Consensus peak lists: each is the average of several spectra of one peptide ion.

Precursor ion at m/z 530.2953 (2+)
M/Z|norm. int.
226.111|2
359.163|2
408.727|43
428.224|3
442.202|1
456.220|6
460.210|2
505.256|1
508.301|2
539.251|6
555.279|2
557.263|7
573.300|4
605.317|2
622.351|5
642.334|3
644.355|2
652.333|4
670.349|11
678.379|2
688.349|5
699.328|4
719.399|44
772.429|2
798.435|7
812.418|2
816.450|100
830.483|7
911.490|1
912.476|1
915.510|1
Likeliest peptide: GSVPPNFTLK (prob. 0.99)
Mods: none | Calculated mass: 1058.5760 Da | Intensity explained: 85% | Backbone bonds with an ion: 6 of 9 | Order not shown by the fragments: G1-S2, T8-K10
Fragment ions:
y4	508.301
y5	622.351
y6	719.399
y7	816.450
y7(2+)	408.727
y8	915.510
b7	699.328
y5-17	605.317
y7-18	798.435
b3-18	226.111
int(PNF)	359.163
int(PPNF)	456.220
int(PNFT)	460.210
int(PPNFT)	557.263
int(PNFTL)	573.300
int(PPNFTL)	670.349

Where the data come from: Sample source (organism): Zea mays. Fragmented by CID.